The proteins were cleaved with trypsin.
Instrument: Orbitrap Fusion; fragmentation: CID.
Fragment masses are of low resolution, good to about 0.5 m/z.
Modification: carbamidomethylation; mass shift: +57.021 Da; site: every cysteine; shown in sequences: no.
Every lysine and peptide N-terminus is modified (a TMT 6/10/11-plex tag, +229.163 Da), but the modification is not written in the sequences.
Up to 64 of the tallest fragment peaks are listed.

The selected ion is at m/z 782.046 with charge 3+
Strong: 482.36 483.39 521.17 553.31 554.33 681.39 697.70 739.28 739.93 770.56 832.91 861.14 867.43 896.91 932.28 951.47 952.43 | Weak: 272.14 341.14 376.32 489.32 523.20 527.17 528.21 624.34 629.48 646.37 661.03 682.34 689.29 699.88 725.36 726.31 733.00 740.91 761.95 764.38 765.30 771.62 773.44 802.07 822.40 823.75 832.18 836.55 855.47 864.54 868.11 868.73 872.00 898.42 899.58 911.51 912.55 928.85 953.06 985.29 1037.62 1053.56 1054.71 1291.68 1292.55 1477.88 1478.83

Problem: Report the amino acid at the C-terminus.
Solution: Arginine (R).

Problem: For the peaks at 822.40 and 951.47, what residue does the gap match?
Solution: The difference is 129.07, which corresponds to glutamate (E), residue mass 129.04.

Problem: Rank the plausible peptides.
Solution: CMPGFEPDQWWGAAPLPR (prob. 0.99)

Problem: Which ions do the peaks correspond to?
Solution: 272.14 y2 | 341.14 y7++ | 482.36 y4 | 483.39 y4 isotope | 521.17 b2 | 527.17 y9++ | 553.31 y5 | 554.33 y5 isotope | 624.34 y6 | 646.37 b9++ | 681.39 y7 | 682.34 y7 isotope | 697.70 y12++ | 739.28 b10++ | 761.95 y13++ | 822.40 b5 | 832.18 b11++ | 861.14 b12++ | 867.43 y8 | 912.55 y16++ | 932.28 b14++ | 951.47 b6 | 952.43 b6 isotope | 1053.56 y9 | 1291.68 b9

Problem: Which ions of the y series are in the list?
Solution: y2, y4, y5, y6, y7, y8, y9, y12, y13 and y16.